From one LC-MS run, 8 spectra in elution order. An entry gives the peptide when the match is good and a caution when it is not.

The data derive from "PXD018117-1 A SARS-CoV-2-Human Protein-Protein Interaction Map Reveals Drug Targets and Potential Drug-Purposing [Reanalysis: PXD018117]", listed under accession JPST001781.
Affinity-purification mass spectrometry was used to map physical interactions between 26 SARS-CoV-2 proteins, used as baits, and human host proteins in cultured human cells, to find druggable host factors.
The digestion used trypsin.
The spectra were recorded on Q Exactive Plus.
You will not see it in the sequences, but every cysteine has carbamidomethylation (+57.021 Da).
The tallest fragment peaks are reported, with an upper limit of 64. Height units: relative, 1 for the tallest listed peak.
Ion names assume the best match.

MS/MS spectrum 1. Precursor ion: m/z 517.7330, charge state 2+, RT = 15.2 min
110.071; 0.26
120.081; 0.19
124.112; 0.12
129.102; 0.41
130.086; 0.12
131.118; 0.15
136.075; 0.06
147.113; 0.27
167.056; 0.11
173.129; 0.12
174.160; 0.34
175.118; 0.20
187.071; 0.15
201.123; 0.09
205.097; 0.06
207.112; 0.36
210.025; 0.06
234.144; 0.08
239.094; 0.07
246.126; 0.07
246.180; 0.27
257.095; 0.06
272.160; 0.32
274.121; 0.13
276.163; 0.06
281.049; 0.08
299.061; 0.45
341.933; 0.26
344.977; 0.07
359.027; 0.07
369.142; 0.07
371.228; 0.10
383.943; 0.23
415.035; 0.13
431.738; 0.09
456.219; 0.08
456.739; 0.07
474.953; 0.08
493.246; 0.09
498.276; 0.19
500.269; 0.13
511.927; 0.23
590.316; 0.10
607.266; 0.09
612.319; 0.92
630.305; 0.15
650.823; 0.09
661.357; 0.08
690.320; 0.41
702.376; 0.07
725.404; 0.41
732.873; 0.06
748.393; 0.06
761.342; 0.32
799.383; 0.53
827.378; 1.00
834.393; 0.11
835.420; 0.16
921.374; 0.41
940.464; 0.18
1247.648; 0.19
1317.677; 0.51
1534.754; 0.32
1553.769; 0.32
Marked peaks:
147.113  y1 +K
234.144  y2 +S
493.246  y4 +MQ
630.305  y5 +H
761.342  y6 +M
921.374  y7 +C
274.121  b2 +LC
129.102  y1-H2O
130.086  y1-NH3
246.126  a2
110.071  imm(H)
Peptide call: LCMHMQSK (strong, 90%)
Modifications: only the fixed ones
Monoisotopic mass: 1033.4507 Da
Measured neutral mass: 1033.451 Da
Residues whose order the peaks leave open: M5-Q6

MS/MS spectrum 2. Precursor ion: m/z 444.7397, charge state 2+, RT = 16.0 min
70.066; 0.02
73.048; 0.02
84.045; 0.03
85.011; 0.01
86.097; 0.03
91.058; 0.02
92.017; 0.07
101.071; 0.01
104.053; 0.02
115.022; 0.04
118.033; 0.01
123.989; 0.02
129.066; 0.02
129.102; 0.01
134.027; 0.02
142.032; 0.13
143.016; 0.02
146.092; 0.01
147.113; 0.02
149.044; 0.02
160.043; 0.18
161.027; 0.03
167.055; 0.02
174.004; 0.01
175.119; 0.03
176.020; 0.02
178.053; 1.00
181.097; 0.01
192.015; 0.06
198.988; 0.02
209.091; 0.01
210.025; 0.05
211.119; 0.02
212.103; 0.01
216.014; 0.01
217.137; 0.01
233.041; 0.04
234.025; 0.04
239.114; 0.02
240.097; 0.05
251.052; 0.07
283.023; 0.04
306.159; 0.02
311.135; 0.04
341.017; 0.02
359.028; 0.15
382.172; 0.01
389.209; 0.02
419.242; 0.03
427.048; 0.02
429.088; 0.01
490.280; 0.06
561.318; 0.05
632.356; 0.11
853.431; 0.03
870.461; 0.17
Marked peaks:
175.119  y1 +R
306.159  y2 +M
419.242  y3 +I
490.280  y4 +A
561.318  y5 +A
632.356  y6 +A
239.114  b2-H2O
240.097  b2-NH3
311.135  b3-NH3
382.172  b4-NH3
101.071  a1
84.045  imm(Q-NH3)
86.097  imm(L/I)
104.053  imm(M)
Peptide call: QQAAAIMR (very strong, 99%)
Modifications: none
Monoisotopic mass: 887.4647 Da
Measured neutral mass: 887.465 Da
Residues whose order the peaks leave open: none

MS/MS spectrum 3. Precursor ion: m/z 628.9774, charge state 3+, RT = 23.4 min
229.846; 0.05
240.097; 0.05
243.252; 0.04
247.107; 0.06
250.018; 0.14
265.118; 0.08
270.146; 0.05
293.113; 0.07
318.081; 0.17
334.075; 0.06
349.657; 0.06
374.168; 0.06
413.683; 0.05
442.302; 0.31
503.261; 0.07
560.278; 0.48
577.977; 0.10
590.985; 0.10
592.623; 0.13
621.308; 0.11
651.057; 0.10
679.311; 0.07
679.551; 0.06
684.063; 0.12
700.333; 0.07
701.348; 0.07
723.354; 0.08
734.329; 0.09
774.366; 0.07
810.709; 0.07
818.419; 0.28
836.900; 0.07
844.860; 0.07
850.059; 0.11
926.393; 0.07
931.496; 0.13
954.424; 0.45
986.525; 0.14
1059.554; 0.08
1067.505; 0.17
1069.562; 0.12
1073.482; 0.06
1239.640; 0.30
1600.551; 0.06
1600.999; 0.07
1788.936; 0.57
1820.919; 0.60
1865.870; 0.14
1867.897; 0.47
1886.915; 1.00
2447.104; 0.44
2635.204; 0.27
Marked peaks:
818.419  y7
931.496  y8 +I
1059.554  y9 +Q
349.657  b6++
413.683  b7++ +Q
954.424  b8 +Q
1067.505  b9 +I
Peptide call: GREM(+15.99)AHQQIGMEVLNR (strong, 90%)
Modifications: oxidation on M4
Monoisotopic mass: 1883.9094 Da
Measured neutral mass: 1883.910 Da
Residues whose order the peaks leave open: G1-H6, G10-R16

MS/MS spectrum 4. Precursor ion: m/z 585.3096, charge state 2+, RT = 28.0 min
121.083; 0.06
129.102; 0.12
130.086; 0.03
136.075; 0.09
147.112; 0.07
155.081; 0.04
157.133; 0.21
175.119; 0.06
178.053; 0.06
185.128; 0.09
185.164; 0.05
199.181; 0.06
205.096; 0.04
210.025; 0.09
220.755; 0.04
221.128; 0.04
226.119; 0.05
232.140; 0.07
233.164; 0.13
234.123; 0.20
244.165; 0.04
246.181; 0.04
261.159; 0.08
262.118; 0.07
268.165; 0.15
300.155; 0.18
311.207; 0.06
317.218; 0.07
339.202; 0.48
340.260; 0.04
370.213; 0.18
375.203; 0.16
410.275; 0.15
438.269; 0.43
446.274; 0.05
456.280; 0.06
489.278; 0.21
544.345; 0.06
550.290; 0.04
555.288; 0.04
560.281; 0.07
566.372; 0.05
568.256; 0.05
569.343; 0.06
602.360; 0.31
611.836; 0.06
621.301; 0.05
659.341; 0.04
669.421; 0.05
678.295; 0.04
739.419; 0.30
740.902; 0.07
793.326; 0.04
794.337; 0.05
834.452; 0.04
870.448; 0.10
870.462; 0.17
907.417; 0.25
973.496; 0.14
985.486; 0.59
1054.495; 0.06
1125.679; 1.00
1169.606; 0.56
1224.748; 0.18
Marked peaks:
175.119  y1 +R
489.278  y4 +SNL
602.360  y5 +I
739.419  y6 +H
370.213  y6++
870.462  y7 +M
985.486  y8 +D
185.128  b2 +AI
300.155  b3 +D
568.256  b5 +MH
157.133  a2
1169.606  prec
Peptide call: AIDMHISNLR (very strong, 99%)
Modifications: none
Monoisotopic mass: 1168.6023 Da
Measured neutral mass: 1168.605 Da
Residues whose order the peaks leave open: A1-I2, S7-L9

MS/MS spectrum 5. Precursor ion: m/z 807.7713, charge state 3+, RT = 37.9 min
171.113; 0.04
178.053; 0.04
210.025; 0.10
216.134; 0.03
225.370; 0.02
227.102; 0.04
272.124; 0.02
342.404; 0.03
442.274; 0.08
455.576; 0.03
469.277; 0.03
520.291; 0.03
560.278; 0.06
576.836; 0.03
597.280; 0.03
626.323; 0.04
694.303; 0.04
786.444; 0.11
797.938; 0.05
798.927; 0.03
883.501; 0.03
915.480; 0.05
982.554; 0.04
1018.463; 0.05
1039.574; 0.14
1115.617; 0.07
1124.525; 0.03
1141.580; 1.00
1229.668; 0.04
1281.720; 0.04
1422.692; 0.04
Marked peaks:
442.274  y4
786.444  y8
915.480  y9 +E
1141.580  y11 +PE
982.554  b9
1039.574  b10 +G
520.291  b10++
576.836  b11++ +L
626.323  y12-H2O++
171.113  internal GL
216.134  internal SK
227.102  internal PE
Peptide call: EQSKPVTIVGLQPEEGSSIPGIR (strong, 90%)
Modifications: none
Monoisotopic mass: 2420.2911 Da
Measured neutral mass: 2420.292 Da
Residues whose order the peaks leave open: E1-V9, P13-E14, G16-I19, P20-R23

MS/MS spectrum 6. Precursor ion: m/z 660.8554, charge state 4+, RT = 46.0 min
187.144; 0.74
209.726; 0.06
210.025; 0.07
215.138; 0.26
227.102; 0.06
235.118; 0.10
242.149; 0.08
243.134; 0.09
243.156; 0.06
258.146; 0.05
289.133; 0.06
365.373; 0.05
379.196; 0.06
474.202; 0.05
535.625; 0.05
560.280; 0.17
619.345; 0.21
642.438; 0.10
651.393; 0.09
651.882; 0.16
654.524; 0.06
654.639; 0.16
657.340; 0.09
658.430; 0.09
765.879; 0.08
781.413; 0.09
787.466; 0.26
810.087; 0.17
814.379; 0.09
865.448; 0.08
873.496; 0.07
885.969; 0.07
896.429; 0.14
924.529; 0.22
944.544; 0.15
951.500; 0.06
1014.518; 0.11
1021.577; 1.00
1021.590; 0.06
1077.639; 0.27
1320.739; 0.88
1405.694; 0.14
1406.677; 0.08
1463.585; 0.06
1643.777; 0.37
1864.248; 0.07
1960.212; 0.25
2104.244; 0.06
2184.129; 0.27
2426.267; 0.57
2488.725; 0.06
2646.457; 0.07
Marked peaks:
658.430  y6
787.466  y7 +E
924.529  y8 +H
1021.577  y9 +P
781.413  y14++
657.340  y18+++
2184.129  y20 +TL
2426.267  y22 +LE
215.138  b2 +TI
187.144  a2
235.118  internal PH
242.149  internal IQ
243.134  internal LE
Peptide call: TILETLAEHAPIQSDPHELTAVVR (weak, 45%); TILETLAEHAPLQSDPHELTAVVR (weak, 45%)
Measured neutral mass: 2639.392 Da

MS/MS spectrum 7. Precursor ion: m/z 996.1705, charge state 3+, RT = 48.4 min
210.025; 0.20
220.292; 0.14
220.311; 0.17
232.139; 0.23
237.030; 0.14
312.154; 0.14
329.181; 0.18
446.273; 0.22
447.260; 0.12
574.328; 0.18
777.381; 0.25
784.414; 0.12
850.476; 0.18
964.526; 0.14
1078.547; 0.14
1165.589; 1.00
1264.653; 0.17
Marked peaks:
232.139  y2 +GR
446.273  y4 +TL
574.328  y5 +Q
850.476  y7 +YI
964.526  y8 +N
1078.547  y9 +N
1165.589  y10 +S
1264.653  y11 +V
329.181  b3 +TVQ
784.414  b8
312.154  b3-NH3
Peptide call: TVQPVAMGPDGLPVDASSVSNNYIQTLGR (strong, 90%)
Modifications: none
Monoisotopic mass: 2985.4866 Da
Measured neutral mass: 2985.490 Da
Residues whose order the peaks leave open: T1-Q3, P4-G8, P9-S18, Y23-I24, T26-L27, G28-R29

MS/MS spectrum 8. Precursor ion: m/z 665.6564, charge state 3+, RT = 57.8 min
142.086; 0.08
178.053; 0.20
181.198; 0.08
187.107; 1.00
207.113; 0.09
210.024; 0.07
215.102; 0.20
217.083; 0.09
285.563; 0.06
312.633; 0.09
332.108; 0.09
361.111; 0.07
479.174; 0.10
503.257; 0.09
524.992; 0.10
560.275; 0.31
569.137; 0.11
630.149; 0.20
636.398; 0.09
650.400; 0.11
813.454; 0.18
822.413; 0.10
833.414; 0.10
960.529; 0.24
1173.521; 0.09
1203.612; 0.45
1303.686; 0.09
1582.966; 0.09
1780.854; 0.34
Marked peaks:
650.400  y5
813.454  y6 +Y
960.529  y7 +F
1203.612  y9 +NE
833.414  y13++
1780.854  y14 +D
215.102  b2 +DV
187.107  a2
217.083  internal DT
332.108  internal DTD
479.174  internal DTDF
Peptide call: DVDTDFVNEFYAYLRK (strong, 90%)
Modifications: none
Monoisotopic mass: 1993.9422 Da
Measured neutral mass: 1993.947 Da
Residues whose order the peaks leave open: D1-V2, T4-V7, N8-E9, A12-K16